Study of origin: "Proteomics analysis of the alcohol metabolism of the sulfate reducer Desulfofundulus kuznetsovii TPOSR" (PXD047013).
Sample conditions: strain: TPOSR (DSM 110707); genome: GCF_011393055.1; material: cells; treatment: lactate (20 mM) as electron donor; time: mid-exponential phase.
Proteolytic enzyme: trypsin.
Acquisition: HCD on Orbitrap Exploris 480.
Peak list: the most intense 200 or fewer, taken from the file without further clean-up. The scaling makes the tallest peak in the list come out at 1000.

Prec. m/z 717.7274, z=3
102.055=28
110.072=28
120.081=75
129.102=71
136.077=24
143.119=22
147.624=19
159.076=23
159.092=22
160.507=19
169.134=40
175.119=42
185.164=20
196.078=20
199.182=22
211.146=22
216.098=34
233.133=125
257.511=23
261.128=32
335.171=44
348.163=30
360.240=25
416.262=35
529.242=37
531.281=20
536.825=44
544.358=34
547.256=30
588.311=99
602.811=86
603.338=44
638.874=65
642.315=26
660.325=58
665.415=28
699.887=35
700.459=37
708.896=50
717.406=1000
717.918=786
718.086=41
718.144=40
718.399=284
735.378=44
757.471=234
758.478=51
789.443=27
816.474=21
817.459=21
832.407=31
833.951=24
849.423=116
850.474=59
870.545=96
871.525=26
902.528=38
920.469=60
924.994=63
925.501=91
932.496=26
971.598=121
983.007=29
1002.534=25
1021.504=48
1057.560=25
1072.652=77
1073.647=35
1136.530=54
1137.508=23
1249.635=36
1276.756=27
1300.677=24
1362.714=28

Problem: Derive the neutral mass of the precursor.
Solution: With 1.00728 as the proton mass, (m/z − 1.00728) × 3 = 2150.160 Da.

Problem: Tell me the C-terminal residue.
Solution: Arginine, symbol R.

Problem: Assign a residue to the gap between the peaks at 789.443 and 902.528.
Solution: Delta = 113.085; match: leucine or isoleucine (L/I) (residue mass 113.084).

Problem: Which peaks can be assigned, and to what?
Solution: 175.119 y1 | 416.262 y3 | 531.281 y4 | 588.311 y5 | 735.378 y6 | 849.423 y7 | 920.469 y8 | 1021.504 y9 | 1136.530 y10 | 1249.635 y11 | 1362.714 y12 | 261.128 b2 | 348.163 b3 | 789.443 b7 | 902.528 b8 | 708.896 b13^2 | 932.496 b17^2 | 832.407 y7-17 | 699.887 b13-18^2 | 233.133 a2 | 120.081 immonium F

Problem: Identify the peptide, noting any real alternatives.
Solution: M[+15.9949]ISISKLLLDTANFGDQLR
Confidence: 0.99

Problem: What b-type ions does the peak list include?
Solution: b2, b3, b7, b8, b13 and b17.